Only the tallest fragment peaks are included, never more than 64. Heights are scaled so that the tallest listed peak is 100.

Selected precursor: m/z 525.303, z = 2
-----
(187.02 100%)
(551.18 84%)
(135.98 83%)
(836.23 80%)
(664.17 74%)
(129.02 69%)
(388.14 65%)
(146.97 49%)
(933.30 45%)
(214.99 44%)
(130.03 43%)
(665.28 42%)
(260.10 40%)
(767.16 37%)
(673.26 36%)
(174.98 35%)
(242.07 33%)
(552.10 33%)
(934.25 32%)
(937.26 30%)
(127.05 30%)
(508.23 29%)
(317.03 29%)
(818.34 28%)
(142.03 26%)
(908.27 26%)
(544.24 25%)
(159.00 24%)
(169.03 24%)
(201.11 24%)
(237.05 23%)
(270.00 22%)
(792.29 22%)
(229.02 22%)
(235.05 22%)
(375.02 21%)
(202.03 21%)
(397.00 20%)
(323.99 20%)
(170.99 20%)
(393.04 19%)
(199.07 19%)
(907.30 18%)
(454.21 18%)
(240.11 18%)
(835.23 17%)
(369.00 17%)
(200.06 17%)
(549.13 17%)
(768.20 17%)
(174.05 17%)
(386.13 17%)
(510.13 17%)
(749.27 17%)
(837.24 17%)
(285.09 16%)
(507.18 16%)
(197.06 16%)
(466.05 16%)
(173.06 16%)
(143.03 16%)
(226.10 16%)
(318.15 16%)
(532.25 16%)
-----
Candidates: no reliable match

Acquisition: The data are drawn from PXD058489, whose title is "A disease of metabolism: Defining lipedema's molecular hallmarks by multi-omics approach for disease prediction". The sample was obtained from Homo sapiens. Experimental condition: run type: fraction series; material: subcutaneous adipose tissue; fraction: gel slice 1. Digest: trypsin. Acquisition was done on Orbitrap Fusion Lumos. Expect fragment mass errors of up to 0.5 m/z.